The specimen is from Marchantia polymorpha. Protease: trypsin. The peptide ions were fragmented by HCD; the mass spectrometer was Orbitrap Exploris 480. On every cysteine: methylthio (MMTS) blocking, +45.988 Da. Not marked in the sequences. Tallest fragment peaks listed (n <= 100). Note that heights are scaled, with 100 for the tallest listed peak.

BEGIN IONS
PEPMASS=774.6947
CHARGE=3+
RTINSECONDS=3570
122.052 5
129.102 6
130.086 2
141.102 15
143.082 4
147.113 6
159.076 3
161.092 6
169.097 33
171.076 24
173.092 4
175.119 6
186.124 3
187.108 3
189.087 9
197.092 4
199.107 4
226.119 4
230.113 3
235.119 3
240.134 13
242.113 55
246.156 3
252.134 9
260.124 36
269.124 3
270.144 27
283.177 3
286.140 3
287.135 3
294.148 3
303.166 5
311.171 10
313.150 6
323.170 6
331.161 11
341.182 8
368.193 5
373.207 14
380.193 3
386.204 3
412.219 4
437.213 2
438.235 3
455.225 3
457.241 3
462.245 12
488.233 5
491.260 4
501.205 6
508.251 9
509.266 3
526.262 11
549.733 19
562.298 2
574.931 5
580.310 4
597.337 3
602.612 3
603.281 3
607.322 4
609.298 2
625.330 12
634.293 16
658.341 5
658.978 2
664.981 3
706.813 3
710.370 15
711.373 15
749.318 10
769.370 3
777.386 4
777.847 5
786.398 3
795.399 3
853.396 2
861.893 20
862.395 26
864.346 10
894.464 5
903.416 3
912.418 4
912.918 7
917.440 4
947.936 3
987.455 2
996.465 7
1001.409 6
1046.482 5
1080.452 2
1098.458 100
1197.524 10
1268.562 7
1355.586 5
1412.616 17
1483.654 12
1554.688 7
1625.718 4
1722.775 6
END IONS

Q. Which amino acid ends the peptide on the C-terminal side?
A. Arginine (R).

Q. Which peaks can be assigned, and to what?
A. 175.119 = y1 | 462.245 = y3 | 634.293 = y5 | 749.318 = y6 | 864.346 = y7 | 1001.409 = y8 | 501.205 = y8 2+ | 1098.458 = y9 | 549.733 = y9 2+ | 1197.524 = y10 | 1268.562 = y11 | 1355.586 = y12 | 1412.616 = y13 | 706.813 = y13 2+ | 1483.654 = y14 | 1554.688 = y15 | 777.847 = y15 2+ | 1625.718 = y16 | 1722.775 = y17 | 861.893 = y17 2+ | 912.418 = y18 2+ | 947.936 = y19 2+ | 996.465 = y20 2+ | 189.087 = b2 | 260.124 = b3 | 331.161 = b4 | 1080.452 = y9-H2O | 903.416 = y18-H2O 2+ | 987.455 = y20-H2O 2+ | 171.076 = b2-H2O | 242.113 = b3-H2O | 313.150 = b4-H2O | 161.092 = a2 | 303.166 = a4 | 141.102 = AP-CO internal | 143.082 = AA internal | 159.076 = SA internal | 169.097 = AP internal | 173.092 = AT internal | 199.107 = TP internal | 230.113 = SAA internal | 235.119 = PH internal | 240.134 = AAP internal | 252.134 = PAT-H2O internal | 270.144 = PAT internal | 287.135 = AAGS internal | 311.171 = AAPA internal | 341.182 = APAT internal | 368.193 = PAAAG internal | 438.235 = PATPA internal | 455.225 = PAAAGS internal | 862.395 = y17 2+ iso1 | 912.918 = y18 2+ iso1

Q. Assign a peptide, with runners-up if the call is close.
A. TSAAPATPAAAGSAVPHDDGDTWR (confidence 99%)

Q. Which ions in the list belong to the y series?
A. y1, y3, y5, y6, y7, y8, y9, y10, y11, y12, y13, y14, y15, y16, y17, y18, y19 and y20.

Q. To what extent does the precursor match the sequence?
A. Theoretical m/z = 774.6964, thus error = -2.1 ppm.

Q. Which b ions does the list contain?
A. b2, b3 and b4.

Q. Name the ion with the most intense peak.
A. Ion: y9. m/z: 1098.458. Corresponds to the last 9 residues (PHDDGDTWR), charge 1+.